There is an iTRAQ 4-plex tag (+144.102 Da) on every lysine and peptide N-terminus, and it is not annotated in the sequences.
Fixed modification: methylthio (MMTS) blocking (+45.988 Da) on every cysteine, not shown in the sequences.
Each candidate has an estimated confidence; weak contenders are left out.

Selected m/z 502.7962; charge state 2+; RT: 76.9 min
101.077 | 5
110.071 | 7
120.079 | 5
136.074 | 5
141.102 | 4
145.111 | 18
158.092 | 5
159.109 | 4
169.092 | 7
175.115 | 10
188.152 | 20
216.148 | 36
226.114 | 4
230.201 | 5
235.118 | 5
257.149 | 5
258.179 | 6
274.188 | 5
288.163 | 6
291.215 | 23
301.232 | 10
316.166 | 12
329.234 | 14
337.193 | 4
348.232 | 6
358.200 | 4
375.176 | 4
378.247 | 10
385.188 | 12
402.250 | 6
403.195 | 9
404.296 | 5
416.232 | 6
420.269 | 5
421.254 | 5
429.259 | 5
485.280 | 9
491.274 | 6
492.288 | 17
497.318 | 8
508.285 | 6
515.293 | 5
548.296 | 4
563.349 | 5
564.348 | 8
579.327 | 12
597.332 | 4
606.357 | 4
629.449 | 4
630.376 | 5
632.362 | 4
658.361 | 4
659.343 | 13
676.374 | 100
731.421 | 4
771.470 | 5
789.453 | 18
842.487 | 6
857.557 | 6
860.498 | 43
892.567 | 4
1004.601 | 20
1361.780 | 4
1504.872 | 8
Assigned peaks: y1 +R = 175.12, y2 +V = 274.19, y4 +FS = 508.29, y5 +A = 579.33, y6 +P = 676.37, y7 +I = 789.45, b1 +A = 216.15, b2 +I = 329.23, b4 +PA = 497.32, b6 +FS = 731.42, y1-NH3 = 158.09, y6-H2O = 658.36, y6-NH3 = 659.34, a1 = 188.15, a2 = 301.23, precursor = 1004.60, internal-PAF = 316.17, internal-PAFS = 403.20, imm. F = 120.08, intact tag = 145.11
Possible peptides: {"AIPAFSVR": "99%"}
Modifications: only the fixed ones | Elemental formula: C44[13C]3H77N12[15N]O11 | Mass error: -15.7 ppm | Backbone bonds with an ion: 6 of 7 | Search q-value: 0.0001

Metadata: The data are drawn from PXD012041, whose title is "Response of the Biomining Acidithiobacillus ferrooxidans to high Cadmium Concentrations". Source organism: Acidithiobacillus ferrooxidans ATCC 53993. Experimental condition: strain: ATCC 53993; material: cells; itraq mix: control (114), adapted to 100 mM CdSO4 (115), 60 min shock in 75 mM CdSO4 (116). Proteins were cut into peptides with trypsin. MS instrument: TripleTOF 5600.